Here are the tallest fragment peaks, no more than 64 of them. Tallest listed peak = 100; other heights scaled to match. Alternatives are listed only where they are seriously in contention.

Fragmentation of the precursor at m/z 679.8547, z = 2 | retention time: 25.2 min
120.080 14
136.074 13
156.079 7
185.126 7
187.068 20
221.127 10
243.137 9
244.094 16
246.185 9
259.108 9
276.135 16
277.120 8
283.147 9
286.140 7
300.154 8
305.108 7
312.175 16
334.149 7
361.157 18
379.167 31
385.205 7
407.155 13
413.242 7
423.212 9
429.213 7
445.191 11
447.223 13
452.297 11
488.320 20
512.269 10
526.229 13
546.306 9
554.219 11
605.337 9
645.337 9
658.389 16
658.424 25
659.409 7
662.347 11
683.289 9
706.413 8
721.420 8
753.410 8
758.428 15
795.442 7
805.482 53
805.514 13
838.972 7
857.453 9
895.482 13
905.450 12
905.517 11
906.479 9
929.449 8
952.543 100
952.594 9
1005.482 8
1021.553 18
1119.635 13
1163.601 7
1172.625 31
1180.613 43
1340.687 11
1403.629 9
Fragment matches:
246.185,y2
658.424,y6
805.482,y7
952.543,y8
1172.625,y10
187.068,b2
244.094,b3
407.155,b4
554.219,b5
683.289,b6-18
526.229,a5
300.154,internal GIE
413.242,internal GIEL
447.223,internal FGIE
120.080,F immonium
136.074,Y immonium
Top hit: GEGYFFGIELVK
Conf.: 0.99
Close rivals: none in contention
Modified residues: none | Calculated monoisotopic mass: 1357.6918 Da | Error: +2.2 ppm | Residues the ladder does not order: G1-E2, G7-L10, V11-K12

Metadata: Conditions of this sample: organism: Mycobacterium bovis BCG; medium: Sauton medium; extract: SDS-PAGE gel band, in-gel trypsin digest. Peptides were produced with trypsin as the protease. The peptides were measured on TripleTOF 5600.